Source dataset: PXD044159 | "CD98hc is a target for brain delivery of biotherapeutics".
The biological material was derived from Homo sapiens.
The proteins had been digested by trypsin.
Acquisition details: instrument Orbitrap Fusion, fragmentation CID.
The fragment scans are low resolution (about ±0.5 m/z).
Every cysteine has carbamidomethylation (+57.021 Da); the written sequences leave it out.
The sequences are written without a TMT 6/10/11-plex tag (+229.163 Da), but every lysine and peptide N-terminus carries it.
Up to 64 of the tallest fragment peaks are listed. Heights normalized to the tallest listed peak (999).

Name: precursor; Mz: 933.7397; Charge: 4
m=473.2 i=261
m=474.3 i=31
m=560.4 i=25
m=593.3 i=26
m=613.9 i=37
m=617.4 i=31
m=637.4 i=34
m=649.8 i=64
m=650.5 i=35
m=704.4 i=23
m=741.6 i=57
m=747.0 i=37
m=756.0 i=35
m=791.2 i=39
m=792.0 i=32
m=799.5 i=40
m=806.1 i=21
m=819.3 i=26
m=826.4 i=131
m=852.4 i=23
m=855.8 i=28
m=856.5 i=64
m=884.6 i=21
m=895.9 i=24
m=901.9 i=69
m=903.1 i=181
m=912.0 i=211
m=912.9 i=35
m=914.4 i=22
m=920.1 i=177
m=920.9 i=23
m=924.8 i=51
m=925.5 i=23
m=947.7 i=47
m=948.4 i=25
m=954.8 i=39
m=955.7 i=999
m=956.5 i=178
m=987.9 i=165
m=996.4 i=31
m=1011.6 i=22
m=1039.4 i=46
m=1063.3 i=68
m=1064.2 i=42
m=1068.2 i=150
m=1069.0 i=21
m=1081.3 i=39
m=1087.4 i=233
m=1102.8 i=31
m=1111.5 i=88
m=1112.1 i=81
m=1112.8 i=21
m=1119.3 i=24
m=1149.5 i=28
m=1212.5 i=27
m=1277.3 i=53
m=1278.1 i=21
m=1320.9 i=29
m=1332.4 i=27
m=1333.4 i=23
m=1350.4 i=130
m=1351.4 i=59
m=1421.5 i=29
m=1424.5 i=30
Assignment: KPSLVSDLPWEGAAPQSPSFSGSEDSGSPK (very high, 99%)
Modifications: only the fixed ones; Molecular formula: C157[13C]12H262N37[15N]3O54; Precursor mass error: -0.0 ppm; Share of listed intensity explained: 50%; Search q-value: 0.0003; From protein: Beta-2-syntrophin (SNTB2, Q13425); Protein positions: 206-235; Precursor neutral mass: 3730.930 Da; Order not fixed by the main ion series: K1-L4, V5-E11, G12-A13, P15-Q16, P18-F20, G22-E24, P29-K30
Peak labels:
m=473.2 i=261 (y2)
m=474.3 i=31 (y2 isotope)
m=560.4 i=25 (y3)
m=593.3 i=26 (?)
m=613.9 i=37 (?)
m=617.4 i=31 (y4)
m=637.4 i=34 (?)
m=649.8 i=64 (?)
m=650.5 i=35 (?)
m=704.4 i=23 (y5)
m=741.6 i=57 (?)
m=747.0 i=37 (?)
m=756.0 i=35 (?)
m=791.2 i=39 (?)
m=792.0 i=32 (?)
m=799.5 i=40 (?)
m=806.1 i=21 (?)
m=819.3 i=26 (y6)
m=826.4 i=131 (?)
m=852.4 i=23 (?)
m=855.8 i=28 (?)
m=856.5 i=64 (?)
m=884.6 i=21 (b4)
m=895.9 i=24 (?)
m=901.9 i=69 (?)
m=903.1 i=181 (y16-H2O++)
m=912.0 i=211 (y16++)
m=912.9 i=35 (?)
m=914.4 i=22 (?)
m=920.1 i=177 (b13++)
m=920.9 i=23 (?)
m=924.8 i=51 (?)
m=925.5 i=23 (?)
m=947.7 i=47 (y17++)
m=948.4 i=25 (?)
m=954.8 i=39 (?)
m=955.7 i=999 (b14++)
m=956.5 i=178 (?)
m=987.9 i=165 (?)
m=996.4 i=31 (?)
m=1011.6 i=22 (y19++)
m=1039.4 i=46 (?)
m=1063.3 i=68 (?)
m=1064.2 i=42 (?)
m=1068.2 i=150 (b16++)
m=1069.0 i=21 (?)
m=1081.3 i=39 (?)
m=1087.4 i=233 (?)
m=1102.8 i=31 (?)
m=1111.5 i=88 (b17++)
m=1112.1 i=81 (?)
m=1112.8 i=21 (?)
m=1119.3 i=24 (?)
m=1149.5 i=28 (?)
m=1212.5 i=27 (?)
m=1277.3 i=53 (b20++)
m=1278.1 i=21 (?)
m=1320.9 i=29 (b21++)
m=1332.4 i=27 (?)
m=1333.4 i=23 (?)
m=1350.4 i=130 (?)
m=1351.4 i=59 (?)
m=1421.5 i=29 (?)
m=1424.5 i=30 (?)